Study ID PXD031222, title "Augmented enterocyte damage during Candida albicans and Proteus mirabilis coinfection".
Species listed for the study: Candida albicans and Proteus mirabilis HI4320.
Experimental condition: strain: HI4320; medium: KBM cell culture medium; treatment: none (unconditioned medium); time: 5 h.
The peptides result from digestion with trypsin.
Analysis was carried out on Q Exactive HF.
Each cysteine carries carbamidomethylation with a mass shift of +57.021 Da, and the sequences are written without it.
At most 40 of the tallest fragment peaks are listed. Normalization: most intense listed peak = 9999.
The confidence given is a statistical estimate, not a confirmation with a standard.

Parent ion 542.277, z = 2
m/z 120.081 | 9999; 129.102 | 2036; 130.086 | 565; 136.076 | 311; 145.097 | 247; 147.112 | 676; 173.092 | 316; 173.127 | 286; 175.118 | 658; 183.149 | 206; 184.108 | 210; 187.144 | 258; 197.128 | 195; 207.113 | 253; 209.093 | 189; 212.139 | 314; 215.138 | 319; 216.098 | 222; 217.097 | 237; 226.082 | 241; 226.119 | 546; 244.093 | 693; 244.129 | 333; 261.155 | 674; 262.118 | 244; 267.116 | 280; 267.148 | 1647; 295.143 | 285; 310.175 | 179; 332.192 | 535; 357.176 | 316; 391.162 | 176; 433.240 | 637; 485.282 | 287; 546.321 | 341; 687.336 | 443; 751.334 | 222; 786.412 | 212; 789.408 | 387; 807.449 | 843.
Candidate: FFNELTANK
Confidence: secure
Mods: none
Molecular formula: C50H74N12O15
Bonds covered: 6 of 8
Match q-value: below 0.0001
Taxon: Proteus mirabilis
Peaks accounted for: 147.11 is y1, 261.16 is y2, 332.19 is y3, 433.24 is y4, 546.32 is y5, 789.41 is y7, 295.14 is b2, 129.10 is y1-18, 130.09 is y1-17, 244.13 is y2-17, 267.15 is a2, 145.10 is int. TA-28, 173.09 is int. TA, 187.14 is int. LT-28, 197.13 is int. LT-18, 215.14 is int. LT, 216.10 is int. NE-28, 226.08 is int. NE-18, 244.09 is int. NE, 262.12 is int. FN, 357.18 is int. NEL, 391.16 is int. FNE, 120.08 is immonium F